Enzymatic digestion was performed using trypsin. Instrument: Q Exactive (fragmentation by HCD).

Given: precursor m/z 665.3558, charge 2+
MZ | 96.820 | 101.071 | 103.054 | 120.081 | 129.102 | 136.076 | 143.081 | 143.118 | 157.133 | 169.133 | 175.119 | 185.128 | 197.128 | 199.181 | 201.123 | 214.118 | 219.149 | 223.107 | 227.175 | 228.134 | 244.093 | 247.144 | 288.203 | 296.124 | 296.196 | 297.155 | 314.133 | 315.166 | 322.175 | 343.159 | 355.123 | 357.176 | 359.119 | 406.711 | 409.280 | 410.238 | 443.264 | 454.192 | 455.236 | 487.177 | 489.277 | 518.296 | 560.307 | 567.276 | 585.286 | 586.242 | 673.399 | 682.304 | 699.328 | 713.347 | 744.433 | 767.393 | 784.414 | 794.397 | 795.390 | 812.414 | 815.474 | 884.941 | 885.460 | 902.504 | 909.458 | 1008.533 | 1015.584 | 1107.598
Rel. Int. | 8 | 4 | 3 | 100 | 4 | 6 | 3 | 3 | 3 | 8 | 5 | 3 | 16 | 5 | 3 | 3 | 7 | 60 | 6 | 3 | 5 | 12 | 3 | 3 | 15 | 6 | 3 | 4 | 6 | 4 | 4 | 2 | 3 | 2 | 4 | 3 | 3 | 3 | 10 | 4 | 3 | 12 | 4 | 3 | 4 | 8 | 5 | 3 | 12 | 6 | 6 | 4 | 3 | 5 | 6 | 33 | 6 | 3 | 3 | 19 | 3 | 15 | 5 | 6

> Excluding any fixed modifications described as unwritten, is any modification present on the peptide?
No.

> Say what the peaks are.
- 101.071: Q immonium
- 120.081: F immonium
- 169.133: internal VP-CO
- 197.128: internal VP
- 199.181: a2+
- 219.149: internal VF-CO
- 223.107: y2+
- 227.175: b2+
- 228.134: internal QV
- 244.093: internal DQ
- 247.144: internal VF
- 296.196: internal VPV
- 322.175: y3+
- 343.159: internal DQV
- 357.176: internal IDQ
- 359.119: internal DQD
- 443.264: internal PVVF
- 487.177: internal DQDQ
- 518.296: y5+
- 567.276: b5-H2O+
- 585.286: b5+
- 713.347: b6+
- 784.414: a7+
- 794.397: b7-H2O+
- 795.390: b7-NH3+
- 812.414: b7+
- 909.458: b8+
- 1008.533: b9+
- 1107.598: b10+

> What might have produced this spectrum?
LIDQDQVPVVFG
Confidence: confident
Lower-ranked matches: none found

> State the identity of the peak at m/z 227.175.
That peak, m/z 227.175, is b2+: the first 2 residues (LI), charge 1+.

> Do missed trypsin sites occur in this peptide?
Missed cleavages: none.

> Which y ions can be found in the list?
y2, y3 and y5.